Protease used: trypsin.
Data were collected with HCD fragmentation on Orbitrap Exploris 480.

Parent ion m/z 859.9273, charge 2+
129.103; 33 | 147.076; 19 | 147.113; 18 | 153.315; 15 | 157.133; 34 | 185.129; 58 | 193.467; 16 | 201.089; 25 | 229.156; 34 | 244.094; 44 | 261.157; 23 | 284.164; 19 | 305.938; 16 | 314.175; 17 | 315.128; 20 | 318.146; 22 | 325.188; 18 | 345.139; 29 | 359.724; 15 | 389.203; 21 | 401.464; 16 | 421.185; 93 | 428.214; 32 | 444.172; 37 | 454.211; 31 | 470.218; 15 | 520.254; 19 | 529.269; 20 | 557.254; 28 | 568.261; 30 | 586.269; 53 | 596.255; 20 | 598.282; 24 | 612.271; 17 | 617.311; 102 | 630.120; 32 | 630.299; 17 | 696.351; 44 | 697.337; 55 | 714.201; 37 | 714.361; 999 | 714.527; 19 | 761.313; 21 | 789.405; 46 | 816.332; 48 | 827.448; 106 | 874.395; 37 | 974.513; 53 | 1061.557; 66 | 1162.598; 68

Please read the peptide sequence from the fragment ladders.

Given a precursor m/z of 859.9273 and a charge of 2+, the neutral mass equals 1717.840 Da.

y ions read from the C-terminal end; the starting point is water plus a proton (19.018):
y1 147.113: +128.095 = K
y2 261.157: +114.044 = N
y3 421.185: +160.028 = C(+57.02)
y4 520.254: +99.069 = V
y5 617.311: +97.057 = P
y6 714.361: +97.050 = P
y7 827.448: +113.087 = L/I
y8 974.513: +147.065 = F
y9 1061.557: +87.044 = S
y10 1162.598: +101.041 = T
From the final y ion to the full peptide (MH+): 556.25 = a stretch of undetermined residues

b ladder, read from the N-terminal end, beginning with a proton (1.007):
b2 185.129: +184.122 = a gap (could be A + L/I, in either order)
b3 314.175: +129.046 = E
b4 428.214: +114.039 = N
b5 557.254: +129.040 = E

These steps get as far as [gap 184.122]ENETSFLPPVC[+57.0215]NK, leaving the gaps open. Each L may be isoleucine.

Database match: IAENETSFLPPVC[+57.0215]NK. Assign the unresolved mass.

The gap of 184.122 is IA, calculated 184.121.
Whole peptide: calculated 1717.835 Da, measured 1717.840.

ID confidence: very high
Labelled peaks:
* 129.10 = y1-H2O
* 147.11 = y1
* 157.13 = a2
* 185.13 = b2
* 201.09 = internal-AE
* 244.09 = internal-EN
* 261.16 = y2
* 314.18 = b3
* 345.14 = internal-NET
* 421.19 = y3
* 428.21 = b4
* 444.17 = internal-AENE
* 454.21 = internal-PPVC[+57.0215]
* 520.25 = y4
* 557.25 = b5
* 568.26 = internal-PPVC[+57.0215]N
* 617.31 = y5
* 697.34 = y6-NH3
* 714.36 = y6
* 827.45 = y7
* 874.40 = b8-H2O
* 974.51 = y8
* 1061.56 = y9
* 1162.60 = y10